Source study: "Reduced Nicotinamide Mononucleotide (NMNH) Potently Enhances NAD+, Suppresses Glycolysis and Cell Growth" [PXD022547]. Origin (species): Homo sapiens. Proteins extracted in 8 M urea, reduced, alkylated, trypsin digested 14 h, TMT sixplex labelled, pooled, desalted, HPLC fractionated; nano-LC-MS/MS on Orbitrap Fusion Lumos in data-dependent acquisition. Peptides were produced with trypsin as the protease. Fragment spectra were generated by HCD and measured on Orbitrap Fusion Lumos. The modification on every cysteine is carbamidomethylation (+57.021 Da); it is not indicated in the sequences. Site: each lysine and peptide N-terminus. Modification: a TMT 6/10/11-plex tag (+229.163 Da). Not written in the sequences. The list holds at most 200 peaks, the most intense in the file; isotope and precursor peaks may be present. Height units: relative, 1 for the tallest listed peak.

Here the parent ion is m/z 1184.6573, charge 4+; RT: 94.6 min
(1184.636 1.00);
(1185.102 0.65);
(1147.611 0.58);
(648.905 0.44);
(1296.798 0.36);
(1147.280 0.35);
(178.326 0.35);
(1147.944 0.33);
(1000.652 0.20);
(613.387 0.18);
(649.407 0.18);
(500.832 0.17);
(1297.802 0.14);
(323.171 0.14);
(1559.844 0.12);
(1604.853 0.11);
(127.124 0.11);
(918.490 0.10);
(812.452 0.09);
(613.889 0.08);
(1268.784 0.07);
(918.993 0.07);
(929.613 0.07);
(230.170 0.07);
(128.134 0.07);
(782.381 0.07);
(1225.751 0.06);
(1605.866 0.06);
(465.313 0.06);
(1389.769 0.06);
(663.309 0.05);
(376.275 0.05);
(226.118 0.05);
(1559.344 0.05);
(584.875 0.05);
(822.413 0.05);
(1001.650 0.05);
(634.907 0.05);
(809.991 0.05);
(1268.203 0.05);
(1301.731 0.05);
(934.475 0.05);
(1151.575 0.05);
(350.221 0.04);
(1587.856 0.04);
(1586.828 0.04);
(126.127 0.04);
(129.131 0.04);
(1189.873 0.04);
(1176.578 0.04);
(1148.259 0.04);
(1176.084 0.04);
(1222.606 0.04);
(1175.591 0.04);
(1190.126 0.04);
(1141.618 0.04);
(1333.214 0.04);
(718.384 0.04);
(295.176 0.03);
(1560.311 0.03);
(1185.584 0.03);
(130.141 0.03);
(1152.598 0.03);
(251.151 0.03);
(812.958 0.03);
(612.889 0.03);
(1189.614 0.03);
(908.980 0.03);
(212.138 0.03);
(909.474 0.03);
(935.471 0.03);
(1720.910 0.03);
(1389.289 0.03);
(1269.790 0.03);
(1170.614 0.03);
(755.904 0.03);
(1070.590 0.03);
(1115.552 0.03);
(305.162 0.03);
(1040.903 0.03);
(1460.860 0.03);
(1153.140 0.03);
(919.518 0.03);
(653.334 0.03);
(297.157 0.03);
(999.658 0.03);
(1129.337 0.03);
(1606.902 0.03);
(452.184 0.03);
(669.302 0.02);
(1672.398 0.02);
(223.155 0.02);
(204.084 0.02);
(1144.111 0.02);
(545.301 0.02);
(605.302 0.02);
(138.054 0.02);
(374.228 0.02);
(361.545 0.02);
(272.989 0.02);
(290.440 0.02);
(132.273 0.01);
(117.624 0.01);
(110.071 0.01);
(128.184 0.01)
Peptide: VKATAAPAGAPPQPQDLEFTKLPN(deam)GLVIASLENYSPVSR (high)
Theoretical neutral mass: 4734.6205 Da
Error: -4.3 ppm
Bond coverage: 14 of 38
Taxon: Homo sapiens
Neutral mass: 4734.600 Da
Order not shown by the fragments: V1-A5, P7-A8, P11-Q13, P14-D16, L17-E18, F19-L22, P23-N24, G25-I28, S30-E32, N33-Y34, S35-R39
Assigned peaks:
- reporter, 126.127
- reporter, 127.124
- reporter, 128.134
- reporter, 129.131
- reporter, 130.141
- int PQ, 226.118
- tag ion, 230.170
- int APAG, 297.157
- int PPQ, 323.171
- b5^2+, 465.313
- b6^2+, 500.832
- y5, 545.301
- b8^2+, 584.875
- b9^2+, 613.387
- b9^2+ M+1, 613.889
- b10^2+, 648.905
- b10^2+ M+1, 649.407
- int PPQPQD, 663.309
- b13^2+, 809.991
- y7, 822.413
- y17^2+, 908.980
- y17^2+ M+1, 909.474
- b5, 929.613
- b6, 1000.652
- b6 M+1, 1001.650
- y29^3+, 1147.280
- y29^3+ M+1, 1147.611
- y29^3+ M+2, 1147.944
- y10, 1151.575
- y11, 1222.606
- b9, 1225.751
- y21^2+, 1268.203
- b10, 1296.798
- b10 M+1, 1297.802
- y23^2+, 1389.289
- y26^2+, 1559.344
- y26^2+ M+1, 1559.844
- y15-H2O, 1586.828
- y15-NH3, 1587.856
- y15, 1604.853
- y15 M+1, 1605.866